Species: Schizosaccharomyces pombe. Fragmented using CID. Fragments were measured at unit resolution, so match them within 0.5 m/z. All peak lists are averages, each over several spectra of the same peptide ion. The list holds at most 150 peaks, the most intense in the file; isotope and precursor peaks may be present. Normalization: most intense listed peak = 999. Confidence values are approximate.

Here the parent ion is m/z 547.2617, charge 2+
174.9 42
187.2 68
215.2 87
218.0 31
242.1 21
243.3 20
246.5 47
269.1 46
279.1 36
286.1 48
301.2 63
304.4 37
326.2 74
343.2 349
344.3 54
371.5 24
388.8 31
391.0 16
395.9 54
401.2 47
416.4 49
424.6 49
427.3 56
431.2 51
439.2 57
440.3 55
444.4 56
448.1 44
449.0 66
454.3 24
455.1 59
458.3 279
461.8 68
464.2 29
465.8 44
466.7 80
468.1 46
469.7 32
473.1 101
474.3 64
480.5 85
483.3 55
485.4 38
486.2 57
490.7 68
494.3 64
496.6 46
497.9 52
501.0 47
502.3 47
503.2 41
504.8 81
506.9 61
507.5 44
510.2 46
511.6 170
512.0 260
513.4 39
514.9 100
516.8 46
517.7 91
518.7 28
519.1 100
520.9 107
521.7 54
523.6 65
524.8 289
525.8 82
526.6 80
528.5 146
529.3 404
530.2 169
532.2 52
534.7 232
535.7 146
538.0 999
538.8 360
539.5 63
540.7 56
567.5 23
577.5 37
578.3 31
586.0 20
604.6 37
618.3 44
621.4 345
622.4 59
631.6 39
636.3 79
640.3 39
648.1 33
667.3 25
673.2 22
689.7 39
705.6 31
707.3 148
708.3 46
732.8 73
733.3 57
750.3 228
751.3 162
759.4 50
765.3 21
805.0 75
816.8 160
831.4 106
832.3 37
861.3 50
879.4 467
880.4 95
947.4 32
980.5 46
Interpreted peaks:
343.2 y3 +PAR
458.3 y4 +D
621.4 y5 +Y
750.3 y6 +E
879.4 y7 +E
980.5 y8 +T
215.2 b2 +LT
473.1 b4 +EE
636.3 b5 +Y
618.3 b5-H2O
187.2 a2
538.0 precursor-H2O^2
622.4 y5 M+1
880.4 y7 M+1
Call: LTEEYDPAR
Confidence: very strong
Alternatives: -
Formula: C47H72N12O18 | Bond coverage: 6 of 8 | From protein: GTPase-activating protein gyp7 (gyp7, Q9UUH7) | Position in protein: 316-324 | Species: Schizosaccharomyces pombe